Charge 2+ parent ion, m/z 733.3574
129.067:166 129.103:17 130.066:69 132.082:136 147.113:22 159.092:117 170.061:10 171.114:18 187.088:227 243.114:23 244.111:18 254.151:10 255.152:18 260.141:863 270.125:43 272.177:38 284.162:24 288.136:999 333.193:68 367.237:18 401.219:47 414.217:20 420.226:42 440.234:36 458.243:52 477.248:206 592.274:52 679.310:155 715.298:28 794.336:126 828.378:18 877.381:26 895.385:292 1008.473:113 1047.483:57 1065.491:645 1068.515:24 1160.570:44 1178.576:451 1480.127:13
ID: TWIGLTDSDGSWK
Probability correct: 0.99
Molecular formula: C66H96N16O22
Calculated monoisotopic mass: 1464.6885 Da
Precursor error: +8.0 ppm
Backbone bonds with an ion: 11 of 12
Source protein: Asialoglycoprotein receptor 2 (ASGR2, P07307)
Position in protein: 233-245
Observed mass: 1464.700 Da
Stretches of unproven order: T1-W2
Interpreted peaks:
129.103  y1-18
147.113  y1
159.092  Imm-W
171.114  IG internal
260.141  a2
270.125  b2-18
288.136  b2
333.193  y2
401.219  b3
420.226  y3
440.234  b4-18
458.243  b4
477.248  y4
592.274  y5
679.310  y6
794.336  y7
877.381  y8-18
895.385  y8
1008.473  y9
1047.483  y10-18
1065.491  y10
1160.570  y11-18
1178.576  y11

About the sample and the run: Organism: Homo sapiens. Dissociation method: HCD.